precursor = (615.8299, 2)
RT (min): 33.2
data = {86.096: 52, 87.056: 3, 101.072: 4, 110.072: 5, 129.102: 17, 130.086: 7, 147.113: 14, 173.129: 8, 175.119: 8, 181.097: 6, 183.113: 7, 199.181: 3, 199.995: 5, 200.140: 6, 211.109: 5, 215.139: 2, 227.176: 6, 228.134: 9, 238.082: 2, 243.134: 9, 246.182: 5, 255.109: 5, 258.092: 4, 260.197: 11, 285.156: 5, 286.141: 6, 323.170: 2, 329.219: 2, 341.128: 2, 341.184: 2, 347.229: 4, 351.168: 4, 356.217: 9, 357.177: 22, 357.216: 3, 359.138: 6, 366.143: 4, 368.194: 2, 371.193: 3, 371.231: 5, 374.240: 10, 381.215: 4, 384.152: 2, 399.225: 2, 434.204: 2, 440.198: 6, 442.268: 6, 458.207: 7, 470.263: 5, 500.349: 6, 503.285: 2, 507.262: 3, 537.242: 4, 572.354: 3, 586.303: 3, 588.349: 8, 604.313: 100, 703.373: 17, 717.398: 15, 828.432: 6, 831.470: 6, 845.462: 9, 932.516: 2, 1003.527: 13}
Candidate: INGTQIPC(cam)TVK (prob. 99%)
Mods: carbamidomethylation on C8
Molecular formula: C52H91N15O17S
Calculated mass: 1229.6438 Da
Backbone bonds with an ion: 9 of 10
Protein: M81 family metallopeptidase (FUT82_04285, A0AAE6IS75)
Identified fragments: y5 = 604.313, immonium L/I = 86.096, y1-H2O = 129.102, y6 = 717.398, y1 = 147.113, y9 = 1003.527, b2 = 228.134, y7 = 845.462, int. PC(cam)TV = 458.207, y1-NH3 = 130.086, int. PC(cam)T = 359.138, a2 = 200.140, y7-NH3 = 828.432, b2-NH3 = 211.109, b3 = 285.156, y2 = 246.182, int. PC(cam) = 258.092, immonium Q = 101.072, y3 = 347.229, immonium N = 87.056, y5-H2O = 586.303, y4 = 507.262, y3-H2O = 329.219, int. PC(cam)T-H2O = 341.128, b4-H2O = 368.194

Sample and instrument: Recorded for this sample: organism: Treponema phagedenis; material: cell pellet. The proteins underwent trypsin digestion. Data acquired on Q Exactive.